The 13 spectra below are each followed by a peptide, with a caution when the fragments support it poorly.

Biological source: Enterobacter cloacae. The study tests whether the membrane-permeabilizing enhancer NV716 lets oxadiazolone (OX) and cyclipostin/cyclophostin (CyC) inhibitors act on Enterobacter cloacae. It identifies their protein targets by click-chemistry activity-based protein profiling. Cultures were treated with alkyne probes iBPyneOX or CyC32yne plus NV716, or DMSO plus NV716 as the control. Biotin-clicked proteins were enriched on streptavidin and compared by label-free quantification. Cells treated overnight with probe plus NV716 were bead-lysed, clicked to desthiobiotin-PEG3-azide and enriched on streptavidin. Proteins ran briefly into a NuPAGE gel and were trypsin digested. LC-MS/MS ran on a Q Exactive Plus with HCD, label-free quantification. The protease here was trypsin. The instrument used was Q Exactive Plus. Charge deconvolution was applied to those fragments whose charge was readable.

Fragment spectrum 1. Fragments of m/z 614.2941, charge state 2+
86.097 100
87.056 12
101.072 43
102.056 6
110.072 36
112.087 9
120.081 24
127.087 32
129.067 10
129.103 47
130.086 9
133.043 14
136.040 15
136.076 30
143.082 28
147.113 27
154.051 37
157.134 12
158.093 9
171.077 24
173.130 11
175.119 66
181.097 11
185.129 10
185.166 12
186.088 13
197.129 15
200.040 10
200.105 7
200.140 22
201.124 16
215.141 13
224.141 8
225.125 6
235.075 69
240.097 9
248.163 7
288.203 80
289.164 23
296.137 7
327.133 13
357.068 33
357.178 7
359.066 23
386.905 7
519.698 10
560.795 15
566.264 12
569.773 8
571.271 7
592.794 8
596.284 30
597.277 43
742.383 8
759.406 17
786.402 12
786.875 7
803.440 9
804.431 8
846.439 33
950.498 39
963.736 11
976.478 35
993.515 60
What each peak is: 86.10 Imm-L/I, 87.06 Imm-N, 102.06 Imm-E, 112.09 Imm-R-NH3, 120.08 Imm-F, 158.09 y1-NH3, 171.08 b2-CH4SO, 175.12 y1, 235.08 b2, 289.16 y2, 742.38 y6-NH3, 759.41 y6, 846.44 y7, 976.48 y8-NH3, 993.52 y8
Sequence: SM[Oxidation]FSGEK[Carbamyl]INR (0.85)
Chemical formula: C50H82N16O18S
Calculated monoisotopic mass: 1226.5714 Da
Share of listed intensity explained: 36%
Observed mass: 1226.574 Da
Order taken from the database: S1-M2, G5-I8

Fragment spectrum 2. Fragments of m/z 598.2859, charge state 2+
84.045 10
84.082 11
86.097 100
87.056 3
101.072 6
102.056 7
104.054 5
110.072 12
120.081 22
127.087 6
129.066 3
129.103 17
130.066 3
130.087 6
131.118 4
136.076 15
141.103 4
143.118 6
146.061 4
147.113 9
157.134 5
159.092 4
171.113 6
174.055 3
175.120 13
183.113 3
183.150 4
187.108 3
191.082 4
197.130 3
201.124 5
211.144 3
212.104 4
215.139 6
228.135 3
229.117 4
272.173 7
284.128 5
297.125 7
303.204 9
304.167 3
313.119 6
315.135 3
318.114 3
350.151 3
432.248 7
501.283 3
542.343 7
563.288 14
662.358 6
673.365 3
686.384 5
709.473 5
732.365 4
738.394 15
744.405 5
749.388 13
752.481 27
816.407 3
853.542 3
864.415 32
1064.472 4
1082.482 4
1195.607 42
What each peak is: 84.05 Imm-E-H2O, 84.08 Imm-K-NH3, 86.10 Imm-L/I, 102.06 Imm-E, 104.05 Imm-M, 129.10 y1-H2O, 130.09 y1-NH3, 147.11 y1, 159.09 Imm-W, 303.20 y3, 304.17 a2, 318.11 int. MEG, 432.25 y4, 563.29 y5, 662.36 y6, 732.37 y7-NH3, 749.39 y7, 864.42 y8, 1064.47 y9-H2O, 1082.48 y9
Sequence: LW[Dioxidation]DSVMEGVK (0.90)
Chemical formula: C52H82N12O18S
Calculated monoisotopic mass: 1194.5591 Da
Share of listed intensity explained: 47%
Observed mass: 1194.557 Da
Order taken from the database: G8-V9

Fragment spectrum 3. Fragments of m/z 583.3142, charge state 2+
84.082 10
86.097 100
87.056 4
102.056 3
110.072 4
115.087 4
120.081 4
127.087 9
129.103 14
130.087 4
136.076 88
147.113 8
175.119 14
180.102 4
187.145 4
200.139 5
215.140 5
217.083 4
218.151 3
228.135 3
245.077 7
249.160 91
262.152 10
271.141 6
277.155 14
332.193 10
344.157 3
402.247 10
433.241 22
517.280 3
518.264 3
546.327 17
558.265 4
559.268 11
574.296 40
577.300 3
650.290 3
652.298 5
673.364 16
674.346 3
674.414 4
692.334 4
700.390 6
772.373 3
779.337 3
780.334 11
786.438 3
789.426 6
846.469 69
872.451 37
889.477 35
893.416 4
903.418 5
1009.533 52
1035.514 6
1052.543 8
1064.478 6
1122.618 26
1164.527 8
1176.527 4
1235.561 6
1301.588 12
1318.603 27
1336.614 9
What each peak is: 84.08 Imm-K-NH3, 86.10 Imm-L/I, 87.06 Imm-N, 129.10 y1-H2O, 130.09 y1-NH3, 136.08 Imm-Y, 147.11 y1, 187.15 int. LT-CO, 200.14 y2-H2O, 215.14 int. LT, 218.15 y2, 249.16 a2, 277.16 b2, 332.19 y3, 344.16 int. GDK[Carbamyl], 433.24 y4, 518.26 y9-NH3 2+, 546.33 y5, 872.45 y8-NH3, 889.48 y8, 1035.51 y9-NH3, 1052.54 y9
Sequence: LYGDK[Carbamyl]LTNAK (0.90)
Chemical formula: C51H84N14O17
Calculated monoisotopic mass: 1164.6139 Da
Share of listed intensity explained: 53%
Observed mass: 1164.614 Da
Order taken from the database: G3-K5

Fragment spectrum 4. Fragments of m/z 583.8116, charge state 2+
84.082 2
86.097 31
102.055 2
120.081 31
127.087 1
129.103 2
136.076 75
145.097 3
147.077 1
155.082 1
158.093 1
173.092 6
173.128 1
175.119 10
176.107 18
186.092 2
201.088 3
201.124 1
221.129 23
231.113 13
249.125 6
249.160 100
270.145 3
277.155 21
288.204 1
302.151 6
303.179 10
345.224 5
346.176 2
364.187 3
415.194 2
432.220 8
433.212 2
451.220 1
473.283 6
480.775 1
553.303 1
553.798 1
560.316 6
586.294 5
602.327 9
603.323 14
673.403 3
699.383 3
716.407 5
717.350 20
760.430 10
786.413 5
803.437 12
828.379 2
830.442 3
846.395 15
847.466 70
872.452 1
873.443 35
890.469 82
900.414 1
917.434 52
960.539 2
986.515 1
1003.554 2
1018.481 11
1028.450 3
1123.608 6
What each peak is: 86.10 Imm-L/I, 102.06 Imm-E, 136.08 Imm-Y, 158.09 y1-NH3, 173.13 int. IS-CO, 175.12 y1, 201.12 int. IS, 249.16 a2, 277.16 b2, 303.18 y2, 346.18 b3-H2O, 364.19 b3, 415.19 y3-NH3, 432.22 y3, 433.21 b4-H2O, 451.22 b4, 586.29 y4-NH3, 603.32 y4, 699.38 y5-NH3, 716.41 y5, 786.41 y6-NH3, 803.44 y6, 872.45 y7-H2O, 873.44 y7-NH3, 890.47 y7, 1003.55 y8
Sequence: YISSLK[Carbamyl]EQR (0.90)
Chemical formula: C50H83N15O17
Calculated monoisotopic mass: 1165.6091 Da
Share of listed intensity explained: 55%
Observed mass: 1165.609 Da
Order taken from the database: none

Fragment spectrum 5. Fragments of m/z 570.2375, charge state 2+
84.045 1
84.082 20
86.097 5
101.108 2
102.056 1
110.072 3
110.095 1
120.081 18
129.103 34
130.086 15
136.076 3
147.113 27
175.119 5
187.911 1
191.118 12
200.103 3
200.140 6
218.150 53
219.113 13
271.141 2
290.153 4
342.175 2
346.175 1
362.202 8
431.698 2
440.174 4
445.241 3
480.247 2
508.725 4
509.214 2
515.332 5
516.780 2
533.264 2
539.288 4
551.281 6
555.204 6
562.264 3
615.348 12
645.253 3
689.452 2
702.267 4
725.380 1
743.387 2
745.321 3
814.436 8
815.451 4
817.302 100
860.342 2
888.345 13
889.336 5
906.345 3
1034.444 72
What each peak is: none
Sequence: no peptide assigned
Observed mass: 1138.460 Da

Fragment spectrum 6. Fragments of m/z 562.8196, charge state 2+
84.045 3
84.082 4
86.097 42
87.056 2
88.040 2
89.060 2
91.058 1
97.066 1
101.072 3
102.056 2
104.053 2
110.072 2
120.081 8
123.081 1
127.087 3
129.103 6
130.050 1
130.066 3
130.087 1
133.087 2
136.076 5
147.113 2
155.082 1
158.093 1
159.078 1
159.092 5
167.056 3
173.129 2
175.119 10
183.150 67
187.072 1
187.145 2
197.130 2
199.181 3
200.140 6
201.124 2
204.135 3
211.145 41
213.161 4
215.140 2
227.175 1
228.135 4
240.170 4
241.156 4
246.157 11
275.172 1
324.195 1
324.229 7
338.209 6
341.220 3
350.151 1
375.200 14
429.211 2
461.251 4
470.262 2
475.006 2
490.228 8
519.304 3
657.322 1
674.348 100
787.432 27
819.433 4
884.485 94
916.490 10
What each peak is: 84.05 Imm-E-H2O, 86.10 Imm-L/I, 88.04 Imm-D, 102.06 Imm-E, 158.09 y1-NH3, 159.08 int. AD-CO, 175.12 y1, 183.15 int. PI-CO, 187.07 int. AD, 197.13 int. VP, 199.18 int. II-CO, 211.15 int. PI, 213.16 a2, 227.18 int. II, 241.16 b2, 246.16 y2, 324.23 int. PII, 338.21 b3, 375.20 y3, 490.23 y4, 657.32 y6-NH3, 674.35 y6, 787.43 y7, 884.49 y8
Sequence: [Formyl]-LVPIIADEAR (0.90)
Chemical formula: C50H85N13O16
Calculated monoisotopic mass: 1123.6237 Da
Share of listed intensity explained: 80%
Observed mass: 1123.625 Da
Order taken from the database: L1-V2, I5-A6

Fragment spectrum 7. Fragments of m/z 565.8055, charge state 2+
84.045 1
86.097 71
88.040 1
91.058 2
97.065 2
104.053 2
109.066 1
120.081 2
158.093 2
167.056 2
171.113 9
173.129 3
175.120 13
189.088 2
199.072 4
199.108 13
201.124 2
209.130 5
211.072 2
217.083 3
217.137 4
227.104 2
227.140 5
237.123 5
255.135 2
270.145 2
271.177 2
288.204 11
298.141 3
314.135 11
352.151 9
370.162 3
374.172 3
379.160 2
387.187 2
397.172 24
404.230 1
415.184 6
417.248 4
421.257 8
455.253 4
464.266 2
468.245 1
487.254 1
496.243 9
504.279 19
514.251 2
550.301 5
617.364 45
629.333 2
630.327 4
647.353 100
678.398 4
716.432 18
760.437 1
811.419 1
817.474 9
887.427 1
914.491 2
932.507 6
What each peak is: 84.05 Imm-E-H2O, 86.10 Imm-L/I, 88.04 Imm-D, 158.09 y1-NH3, 171.11 a2, 173.13 int. TV-CO, 175.12 y1, 189.09 int. DT-CO, 199.07 int. DT-H2O, 199.11 b2, 201.12 int. TV, 217.08 int. DT, 271.18 y2-NH3, 288.20 y2, 314.14 b3, 387.19 a4, 397.17 b4-H2O, 415.18 b4, 417.25 y3, 487.25 y4-NH3, 496.24 b5-H2O, 504.28 y4, 514.25 b5, 617.36 y5, 716.43 y6, 817.47 y7, 914.49 y8-H2O, 932.51 y8
Sequence: [Formyl]-GIDTVLSELR (0.85)
Chemical formula: C48H83N13O18
Calculated monoisotopic mass: 1129.5979 Da
Share of listed intensity explained: 61%
Observed mass: 1129.596 Da
Order taken from the database: G1-I2

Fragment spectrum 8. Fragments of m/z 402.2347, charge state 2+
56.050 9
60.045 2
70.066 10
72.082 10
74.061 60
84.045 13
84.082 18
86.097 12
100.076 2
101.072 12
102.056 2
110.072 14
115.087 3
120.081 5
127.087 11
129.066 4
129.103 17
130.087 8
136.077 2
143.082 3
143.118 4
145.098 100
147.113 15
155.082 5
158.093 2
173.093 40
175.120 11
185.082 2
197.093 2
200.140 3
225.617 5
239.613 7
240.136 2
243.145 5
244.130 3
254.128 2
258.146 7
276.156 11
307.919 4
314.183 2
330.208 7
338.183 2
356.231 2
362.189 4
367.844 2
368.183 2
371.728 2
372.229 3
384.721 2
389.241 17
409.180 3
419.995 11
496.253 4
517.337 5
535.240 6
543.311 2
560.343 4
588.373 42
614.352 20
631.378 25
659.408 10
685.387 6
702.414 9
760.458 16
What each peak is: 74.06 a1, 84.05 Imm-E-H2O, 84.08 Imm-K-NH3, 86.10 Imm-L/I, 102.06 Imm-E, 115.09 int. AA-CO, 129.10 y1-H2O, 130.09 y1-NH3, 143.08 int. AA, 145.10 a2, 147.11 y1, 155.08 b2-H2O, 173.09 b2, 243.15 int. AK[Carbamyl], 244.13 b3, 258.15 y2-H2O, 276.16 y2, 314.18 int. AAK[Carbamyl], 356.23 int. AK[Carbamyl]I, 389.24 y3, 543.31 y4-NH3, 560.34 y4, 614.35 y5-NH3, 631.38 y5, 685.39 y6-NH3, 702.41 y6
Sequence: TAAK[Carbamyl]IEK (0.90)
Chemical formula: C34H62N10O12
Calculated monoisotopic mass: 802.4549 Da
Share of listed intensity explained: 62%
Observed mass: 802.455 Da
Order taken from the database: none

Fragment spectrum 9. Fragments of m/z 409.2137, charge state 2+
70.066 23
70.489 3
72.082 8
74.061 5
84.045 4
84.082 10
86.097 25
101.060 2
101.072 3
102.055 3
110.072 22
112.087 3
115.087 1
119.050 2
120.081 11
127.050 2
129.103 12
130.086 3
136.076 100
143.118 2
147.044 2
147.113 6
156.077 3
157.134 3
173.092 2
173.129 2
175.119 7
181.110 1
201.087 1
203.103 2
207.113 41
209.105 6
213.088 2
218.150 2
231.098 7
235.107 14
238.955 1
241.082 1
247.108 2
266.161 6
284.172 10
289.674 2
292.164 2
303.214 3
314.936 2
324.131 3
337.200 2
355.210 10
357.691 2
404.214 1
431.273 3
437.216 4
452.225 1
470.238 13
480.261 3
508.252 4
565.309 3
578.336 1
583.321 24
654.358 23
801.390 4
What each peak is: 84.08 Imm-K-NH3, 86.10 Imm-L/I, 110.07 Imm-H, 129.10 y1-H2O, 130.09 y1-NH3, 136.08 Imm-Y, 147.11 y1, 181.11 int. AH-CO, 207.11 a2, 209.11 int. AH, 235.11 b2, 266.16 y2-H2O, 284.17 y2, 292.16 y5 2+, 324.13 int. DAH, 337.20 y3-H2O, 355.21 y3, 437.22 int. IDAH, 452.23 y4-H2O, 470.24 y4, 565.31 y5-H2O, 583.32 y5, 654.36 y6
Sequence: YAIDAHK (0.99)
Chemical formula: C37H56N10O11
Calculated monoisotopic mass: 816.4130 Da
Share of listed intensity explained: 72%
Observed mass: 816.413 Da
Order taken from the database: none

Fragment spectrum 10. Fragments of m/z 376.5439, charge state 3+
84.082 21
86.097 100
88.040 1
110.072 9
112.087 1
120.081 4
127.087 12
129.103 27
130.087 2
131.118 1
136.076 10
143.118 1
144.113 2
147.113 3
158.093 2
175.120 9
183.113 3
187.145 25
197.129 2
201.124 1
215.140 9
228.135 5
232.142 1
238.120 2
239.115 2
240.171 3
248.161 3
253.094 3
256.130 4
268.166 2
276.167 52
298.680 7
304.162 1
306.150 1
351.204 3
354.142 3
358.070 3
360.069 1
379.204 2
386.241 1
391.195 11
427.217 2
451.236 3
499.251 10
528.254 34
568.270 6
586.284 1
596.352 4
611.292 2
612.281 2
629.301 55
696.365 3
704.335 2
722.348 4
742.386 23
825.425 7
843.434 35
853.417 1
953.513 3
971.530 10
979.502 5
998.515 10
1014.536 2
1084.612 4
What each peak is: 86.10 Imm-L/I, 88.04 Imm-D, 110.07 Imm-H, 112.09 Imm-R-NH3, 158.09 y1-NH3, 175.12 y1, 187.15 int. TL-CO, 197.13 int. TL-H2O, 215.14 int. TL, 239.12 int. TH, 253.09 int. HD, 268.17 b2-NH3, 276.17 y2, 306.15 y5-H2O 2+, 354.14 int. THD, 386.24 b3, 391.20 y3, 528.25 y4, 611.29 y5-H2O, 612.28 y5-NH3, 629.30 y5, 742.39 y6, 825.43 y7-H2O, 843.43 y7, 953.51 b8, 1014.54 y8
Sequence: IK[Carbamyl]TLTHDTR (0.60) or [Carbamyl]-IKTLTHDTR (0.25)
Observed mass: 1126.610 Da

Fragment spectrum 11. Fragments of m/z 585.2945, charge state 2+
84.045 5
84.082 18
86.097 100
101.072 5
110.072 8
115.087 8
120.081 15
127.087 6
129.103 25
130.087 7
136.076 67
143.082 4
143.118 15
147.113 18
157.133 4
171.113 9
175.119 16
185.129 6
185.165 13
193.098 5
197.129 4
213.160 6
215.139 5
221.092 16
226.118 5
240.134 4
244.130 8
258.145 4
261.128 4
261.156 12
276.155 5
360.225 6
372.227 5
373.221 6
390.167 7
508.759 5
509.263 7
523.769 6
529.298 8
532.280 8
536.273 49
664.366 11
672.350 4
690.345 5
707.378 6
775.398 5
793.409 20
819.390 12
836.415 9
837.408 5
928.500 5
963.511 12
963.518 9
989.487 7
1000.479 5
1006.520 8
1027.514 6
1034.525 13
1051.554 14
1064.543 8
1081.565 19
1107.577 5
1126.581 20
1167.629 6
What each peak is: 84.05 Imm-E-H2O, 84.08 Imm-K-NH3, 86.10 Imm-L/I, 129.10 y1-H2O, 130.09 y1-NH3, 136.08 Imm-Y, 143.12 int. GI-CO, 147.11 y1, 171.11 int. GI, 193.10 a2, 221.09 b2, 258.15 y2-H2O, 276.16 y2, 390.17 int. PYE, 536.27 y4, 690.35 y5-NH3, 707.38 y5, 819.39 y6-NH3, 836.42 y6, 989.49 y8-NH3, 1006.52 y8
Sequence: YGIEK[Carbamyl]PYEK (0.80)
Observed mass: 1168.574 Da

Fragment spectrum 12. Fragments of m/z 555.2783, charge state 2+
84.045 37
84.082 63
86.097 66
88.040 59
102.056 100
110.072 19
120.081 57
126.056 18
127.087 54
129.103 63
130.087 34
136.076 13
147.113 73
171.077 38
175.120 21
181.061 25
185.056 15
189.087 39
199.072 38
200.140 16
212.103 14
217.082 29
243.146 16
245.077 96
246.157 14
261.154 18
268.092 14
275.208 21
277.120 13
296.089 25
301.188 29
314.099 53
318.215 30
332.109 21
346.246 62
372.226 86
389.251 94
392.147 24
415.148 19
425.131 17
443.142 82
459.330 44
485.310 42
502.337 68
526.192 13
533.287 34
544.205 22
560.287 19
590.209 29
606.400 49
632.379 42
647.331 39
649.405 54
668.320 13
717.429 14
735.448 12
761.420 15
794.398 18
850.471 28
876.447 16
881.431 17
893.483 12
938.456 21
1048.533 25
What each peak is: 84.05 Imm-E-H2O, 84.08 Imm-K-NH3, 86.10 Imm-L/I, 88.04 Imm-D, 102.06 a1, 120.08 Imm-F, 129.10 y1-H2O, 130.09 y1-NH3, 147.11 y1, 189.09 a2, 199.07 b2-H2O, 217.08 b2, 243.15 int. AK[Carbamyl], 245.08 int. DE, 277.12 int. EF, 301.19 y2-NH3, 314.10 b3-H2O, 318.22 y2, 332.11 b3, 372.23 y3-NH3, 389.25 y3, 392.15 int. DEF, 443.14 b4-H2O, 485.31 y4-NH3, 502.34 y4, 590.21 b5-H2O, 632.38 y5-NH3, 649.41 y5, 761.42 y6-NH3, 876.45 y7-NH3, 893.48 y7
Sequence: ESDEFIAK[Carbamyl]K (0.90)
Chemical formula: C48H76N12O18
Calculated monoisotopic mass: 1108.5401 Da
Share of listed intensity explained: 65%
Observed mass: 1108.542 Da
Order taken from the database: E1-S2

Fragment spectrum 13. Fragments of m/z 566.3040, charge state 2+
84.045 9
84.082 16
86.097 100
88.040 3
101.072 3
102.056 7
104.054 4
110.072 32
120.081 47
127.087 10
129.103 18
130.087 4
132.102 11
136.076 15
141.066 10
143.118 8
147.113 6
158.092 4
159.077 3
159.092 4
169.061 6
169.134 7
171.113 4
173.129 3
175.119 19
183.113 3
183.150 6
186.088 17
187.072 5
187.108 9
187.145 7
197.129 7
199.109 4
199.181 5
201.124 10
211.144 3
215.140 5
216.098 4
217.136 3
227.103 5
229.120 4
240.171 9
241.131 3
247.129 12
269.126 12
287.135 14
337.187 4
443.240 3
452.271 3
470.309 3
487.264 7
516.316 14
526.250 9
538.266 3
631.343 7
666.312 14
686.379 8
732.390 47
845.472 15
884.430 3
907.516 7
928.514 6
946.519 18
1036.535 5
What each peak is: 86.10 Imm-L/I, 88.04 Imm-D, 158.09 a2, 169.06 b2-NH3, 175.12 y1, 186.09 b2, 187.15 int. TL-CO, 197.13 int. TL-H2O, 201.12 int. DL-CO, 215.14 int. TL, 216.10 int. NT, 229.12 int. DL, 269.13 b3-H2O, 287.14 b3, 516.32 y4, 631.34 y5, 732.39 y6, 845.47 y7, 928.51 y8-H2O, 946.52 y8
Sequence: ANTLTDLLS[Formyl]R (0.85)
Chemical formula: C47H82N14O18
Calculated monoisotopic mass: 1130.5932 Da
Share of listed intensity explained: 47%
Observed mass: 1130.593 Da
Order taken from the database: A1-N2, L7-S9